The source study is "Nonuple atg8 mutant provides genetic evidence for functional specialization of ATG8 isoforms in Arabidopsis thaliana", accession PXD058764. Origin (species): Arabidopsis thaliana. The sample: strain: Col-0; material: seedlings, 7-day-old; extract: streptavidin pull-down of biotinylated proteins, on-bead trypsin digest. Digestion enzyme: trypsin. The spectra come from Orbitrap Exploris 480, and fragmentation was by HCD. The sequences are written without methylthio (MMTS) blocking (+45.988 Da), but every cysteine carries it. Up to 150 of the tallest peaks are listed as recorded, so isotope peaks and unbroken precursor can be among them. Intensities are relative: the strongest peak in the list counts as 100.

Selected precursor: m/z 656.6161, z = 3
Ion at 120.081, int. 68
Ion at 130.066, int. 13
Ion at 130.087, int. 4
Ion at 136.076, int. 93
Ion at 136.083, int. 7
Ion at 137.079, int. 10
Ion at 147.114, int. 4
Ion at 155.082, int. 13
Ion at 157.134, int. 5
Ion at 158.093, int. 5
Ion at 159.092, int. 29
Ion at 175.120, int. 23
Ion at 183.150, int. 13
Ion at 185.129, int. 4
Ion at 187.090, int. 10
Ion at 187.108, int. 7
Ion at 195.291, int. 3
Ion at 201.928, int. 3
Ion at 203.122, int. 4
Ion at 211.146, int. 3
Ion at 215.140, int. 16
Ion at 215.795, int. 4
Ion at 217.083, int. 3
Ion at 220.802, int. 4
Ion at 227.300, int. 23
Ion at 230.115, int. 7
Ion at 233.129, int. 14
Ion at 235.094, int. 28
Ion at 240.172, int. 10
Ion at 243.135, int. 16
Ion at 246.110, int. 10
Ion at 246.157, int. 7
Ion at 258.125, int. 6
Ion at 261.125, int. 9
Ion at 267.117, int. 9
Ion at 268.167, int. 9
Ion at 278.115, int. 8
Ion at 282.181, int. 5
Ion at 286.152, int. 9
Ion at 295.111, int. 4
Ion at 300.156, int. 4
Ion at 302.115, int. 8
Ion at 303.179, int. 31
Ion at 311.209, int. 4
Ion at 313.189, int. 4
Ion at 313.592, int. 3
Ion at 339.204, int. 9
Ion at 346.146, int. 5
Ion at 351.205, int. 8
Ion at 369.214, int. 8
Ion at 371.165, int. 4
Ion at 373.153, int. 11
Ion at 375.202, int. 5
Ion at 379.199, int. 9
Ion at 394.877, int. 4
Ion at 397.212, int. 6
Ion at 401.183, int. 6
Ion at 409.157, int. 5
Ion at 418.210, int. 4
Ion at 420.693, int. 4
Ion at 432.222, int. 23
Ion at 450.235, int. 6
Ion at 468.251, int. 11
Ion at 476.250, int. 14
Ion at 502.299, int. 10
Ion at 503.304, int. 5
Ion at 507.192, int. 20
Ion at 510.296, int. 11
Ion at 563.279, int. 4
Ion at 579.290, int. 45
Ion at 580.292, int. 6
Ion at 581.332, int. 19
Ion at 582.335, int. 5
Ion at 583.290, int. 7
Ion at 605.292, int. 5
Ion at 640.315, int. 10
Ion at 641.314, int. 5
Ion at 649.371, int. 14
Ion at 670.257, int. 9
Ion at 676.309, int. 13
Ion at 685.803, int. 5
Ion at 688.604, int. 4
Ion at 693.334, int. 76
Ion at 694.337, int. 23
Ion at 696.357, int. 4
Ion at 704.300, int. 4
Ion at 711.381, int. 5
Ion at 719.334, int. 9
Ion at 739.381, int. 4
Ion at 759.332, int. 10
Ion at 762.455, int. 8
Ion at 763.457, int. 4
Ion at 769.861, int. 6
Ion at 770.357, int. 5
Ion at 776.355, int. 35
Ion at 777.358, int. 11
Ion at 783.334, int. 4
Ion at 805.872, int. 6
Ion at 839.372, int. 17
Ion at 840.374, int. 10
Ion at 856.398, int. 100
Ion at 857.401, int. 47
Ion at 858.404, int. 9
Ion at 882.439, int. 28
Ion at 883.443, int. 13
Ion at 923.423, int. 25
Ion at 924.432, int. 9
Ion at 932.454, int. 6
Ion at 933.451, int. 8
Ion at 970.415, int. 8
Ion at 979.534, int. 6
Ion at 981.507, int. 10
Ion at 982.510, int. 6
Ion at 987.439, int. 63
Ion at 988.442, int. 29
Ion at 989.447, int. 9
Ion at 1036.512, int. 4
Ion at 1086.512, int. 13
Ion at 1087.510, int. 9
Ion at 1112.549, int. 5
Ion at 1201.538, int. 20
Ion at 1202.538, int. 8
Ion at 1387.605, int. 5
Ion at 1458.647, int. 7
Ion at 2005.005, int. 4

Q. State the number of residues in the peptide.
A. 16 residues long.

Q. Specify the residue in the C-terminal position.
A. Arginine, i.e. R.

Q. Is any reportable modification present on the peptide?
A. No, nothing to report.

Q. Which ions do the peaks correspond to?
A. [(120.081, "Imm-F"), (136.076, "Imm-Y"), (137.079, "Imm-Y 13C"), (158.093, "y1-NH3"), (175.120, "y1"), (230.115, "y4-NH3++"), (235.094, "a2"), (246.157, "y2"), (375.202, "y3"), (476.250, "y4"), (507.192, "internal-PYMD"), (605.292, "y5"), (670.257, "internal-PYMDY"), (719.334, "y6"), (759.332, "y7-NH3"), (776.355, "y7"), (777.358, "y7 13C"), (923.423, "y8"), (924.432, "y8 13C"), (1036.512, "y9")]

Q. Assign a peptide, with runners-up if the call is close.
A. CLPYMDYIFGNETEAR (0.99)

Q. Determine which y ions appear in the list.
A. y1, y2, y3, y4, y5, y6, y7, y8 and y9.